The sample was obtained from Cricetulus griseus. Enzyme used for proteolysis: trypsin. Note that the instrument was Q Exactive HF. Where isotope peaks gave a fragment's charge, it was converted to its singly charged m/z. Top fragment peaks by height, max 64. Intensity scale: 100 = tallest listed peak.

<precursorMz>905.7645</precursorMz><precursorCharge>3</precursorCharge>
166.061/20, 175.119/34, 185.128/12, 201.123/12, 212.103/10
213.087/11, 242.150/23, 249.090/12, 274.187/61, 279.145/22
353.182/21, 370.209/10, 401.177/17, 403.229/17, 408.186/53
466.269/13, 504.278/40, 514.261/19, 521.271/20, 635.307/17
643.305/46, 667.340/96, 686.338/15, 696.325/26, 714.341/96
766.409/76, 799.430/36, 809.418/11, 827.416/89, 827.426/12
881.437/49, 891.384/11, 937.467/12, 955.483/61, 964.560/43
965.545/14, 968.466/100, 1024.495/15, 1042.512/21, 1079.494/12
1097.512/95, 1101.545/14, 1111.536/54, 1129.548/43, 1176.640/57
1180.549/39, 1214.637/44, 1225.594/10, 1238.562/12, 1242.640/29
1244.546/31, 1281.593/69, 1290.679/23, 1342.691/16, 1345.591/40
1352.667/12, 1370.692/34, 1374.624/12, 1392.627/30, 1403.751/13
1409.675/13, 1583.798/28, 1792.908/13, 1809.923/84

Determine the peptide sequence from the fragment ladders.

Neutral mass 2714.272 Da (precursor m/z 905.7645, 3+).

y ladder as read from the C-terminus, with water plus a proton (19.018) as the base:
y1 175.119: +156.101 = R
y2 274.187: +99.068 = V
y3 403.229: +129.042 = E
y4 504.278: +101.049 = T
y5 667.340: +163.062 = Y
y6 766.409: +99.069 = V
y7 881.437: +115.028 = D
y8 968.466: +87.029 = S
y9 1097.512: +129.046 = E
y10 1244.546: +147.034 = M(+15.99)
y11 1345.591: +101.045 = T
MH+ minus the last y ion: 1369.69 = a gap of unknown composition

We read the b series from the N-terminus, starting from a proton (1.007):
b? 401.177: +400.170 = a gap of unknown composition
b? 514.261: +113.084 = L/I
b? 643.305: +129.044 = E
b? 714.341: +71.036 = A
b? 827.426: +113.085 = L/I
b? 955.483: +128.057 = Q
b? 1042.512: +87.029 = S
b? 1129.548: +87.036 = S
b? 1242.640: +113.092 = L/I
b? 1370.692: +128.052 = Q

Combined: <gap 400.170>LEALQSSLQTM(+15.99)ESDVYTEVR. These steps give only the mass of each gap. L stands for leucine or isoleucine, which have the same mass.

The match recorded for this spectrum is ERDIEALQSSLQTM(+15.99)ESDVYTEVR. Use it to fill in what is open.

ERD accounts for the 400.170 gap (calc. 400.171).
Its calculated mass is 2714.271 Da, and the precursor gives 2714.272.

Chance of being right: 99%
Ions assigned:
  175.12 y1
  185.13 internal AL
  201.12 internal SL
  242.15 internal LQ
  249.09 internal TM(+15.99)
  274.19 y2
  401.18 b3
  403.23 y3
  504.28 y4
  514.26 b4
  643.31 b5
  667.34 y5
  696.33 b6-H2O
  714.34 b6
  766.41 y6
  799.43 a7
  809.42 b7-H2O
  827.43 b7
  881.44 y7
  937.47 b8-H2O
  955.48 b8
  968.47 y8
  1042.51 b9
  1079.49 y9-H2O
  1097.51 y9
  1101.55 a10
  1111.54 b10-H2O
  1129.55 b10
  1180.55 y10-CH4SO
  1214.64 a11
  1225.59 b11-NH3
  1242.64 b11
  1244.55 y10
  1281.59 y11-CH4SO
  1342.69 a12
  1345.59 y11
  1352.67 b12-H2O
  1370.69 b12